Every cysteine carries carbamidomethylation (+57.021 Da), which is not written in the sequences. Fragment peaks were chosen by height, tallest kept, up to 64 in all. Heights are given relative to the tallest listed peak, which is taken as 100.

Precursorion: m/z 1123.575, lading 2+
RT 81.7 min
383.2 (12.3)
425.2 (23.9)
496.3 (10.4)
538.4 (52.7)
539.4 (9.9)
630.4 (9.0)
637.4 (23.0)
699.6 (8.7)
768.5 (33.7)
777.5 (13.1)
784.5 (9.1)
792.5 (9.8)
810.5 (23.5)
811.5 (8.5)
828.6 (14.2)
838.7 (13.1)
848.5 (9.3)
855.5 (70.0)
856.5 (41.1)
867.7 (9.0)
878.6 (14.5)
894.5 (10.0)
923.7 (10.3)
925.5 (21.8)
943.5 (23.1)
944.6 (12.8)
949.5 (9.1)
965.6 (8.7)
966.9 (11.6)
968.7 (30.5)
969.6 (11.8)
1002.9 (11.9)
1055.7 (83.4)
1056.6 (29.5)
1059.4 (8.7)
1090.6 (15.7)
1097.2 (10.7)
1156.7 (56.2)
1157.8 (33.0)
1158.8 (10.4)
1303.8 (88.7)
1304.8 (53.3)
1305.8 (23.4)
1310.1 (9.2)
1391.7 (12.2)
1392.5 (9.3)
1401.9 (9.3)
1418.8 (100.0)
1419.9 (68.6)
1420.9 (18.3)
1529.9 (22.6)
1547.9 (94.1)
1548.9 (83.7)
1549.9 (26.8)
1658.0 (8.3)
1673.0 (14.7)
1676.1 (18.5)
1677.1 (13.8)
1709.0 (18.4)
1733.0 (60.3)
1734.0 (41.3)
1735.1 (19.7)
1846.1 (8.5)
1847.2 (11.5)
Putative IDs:
#1 ELASLGKEDFTSLSMVLYSR	99%
Formula: C99H160N24O33S; Monoisotopic mass: 2245.1300 Da; Backbone bonds with an ion: 16 of 19; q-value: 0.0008; Neutral mass: 2245.135 Da; Order not shown by the fragments: A3-S4, Y18-R20
Labelled peaks:
1418.8  y12
1547.9  y13
1303.8  y11
1548.9  y13 iso1
1055.7  y9
855.5  y7
1419.9  y12 iso1
1733.0  y15
1156.7  y10
1304.8  y11 iso1
538.4  y4
1734.0  y15 iso1
856.5  y7 iso1
768.5  y6
1157.8  y10 iso1
968.7  y8
1056.6  y9 iso1
425.2  y3
810.5  b8-H2O
943.5  b9
637.4  y5
925.5  b9-H2O
1676.1  y14
1709.0  b16
1090.6  b10
828.6  b8
1677.1  y14 iso1
838.7  y14 2+
944.6  b9 iso1
383.2  b4-H2O
1391.7  b13
1002.9  y18 2+
969.6  y8 iso1
1847.2  y16 iso1
496.3  b5-H2O
923.7  y16 2+
539.4  y4 iso1
1392.5  b13 iso1
1401.9  y12-NH3
699.6  b7
1059.4  y19 2+
1846.1  y16
1658.0  y14-H2O

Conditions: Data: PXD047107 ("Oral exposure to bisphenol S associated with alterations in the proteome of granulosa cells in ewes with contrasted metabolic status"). The biological source of the sample is Ovis aries. Proteins were proteolysed with trypsin. MS used: LTQ Orbitrap Velos. Expect fragment mass errors of up to 0.5 m/z.